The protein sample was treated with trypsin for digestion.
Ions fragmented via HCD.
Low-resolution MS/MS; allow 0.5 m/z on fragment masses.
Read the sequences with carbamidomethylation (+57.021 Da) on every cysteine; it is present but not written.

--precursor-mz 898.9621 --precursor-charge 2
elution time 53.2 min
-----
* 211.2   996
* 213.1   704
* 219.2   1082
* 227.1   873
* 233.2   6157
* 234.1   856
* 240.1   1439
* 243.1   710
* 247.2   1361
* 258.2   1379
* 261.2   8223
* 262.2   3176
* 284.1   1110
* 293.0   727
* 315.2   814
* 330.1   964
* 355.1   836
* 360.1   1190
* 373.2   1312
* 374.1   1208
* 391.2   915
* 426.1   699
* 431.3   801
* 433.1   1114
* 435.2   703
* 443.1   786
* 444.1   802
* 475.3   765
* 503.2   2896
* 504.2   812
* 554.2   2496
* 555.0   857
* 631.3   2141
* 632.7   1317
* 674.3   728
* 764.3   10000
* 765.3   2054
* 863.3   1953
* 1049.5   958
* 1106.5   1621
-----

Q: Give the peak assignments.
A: [(391.2, "y3"), (554.2, "y4"), (764.3, "y6"), (863.3, "y7"), (1049.5, "y8"), (1106.5, "y9"), (261.2, "b2"), (360.1, "b3"), (373.2, "y3-H2O"), (243.1, "b2-H2O"), (443.1, "b4-H2O"), (674.3, "b6-NH3"), (233.2, "a2"), (555.0, "y4 isotope"), (765.3, "y6 isotope")]

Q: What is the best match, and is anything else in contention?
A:
1. IFVTTEGWVPIYEKD (very high)

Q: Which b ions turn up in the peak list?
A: b2 and b3.

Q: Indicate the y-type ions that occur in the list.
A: y3, y4, y6, y7, y8 and y9.

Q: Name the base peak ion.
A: That peak, m/z 764.3, is y6: the last 6 residues (PIYEKD), charge 1+.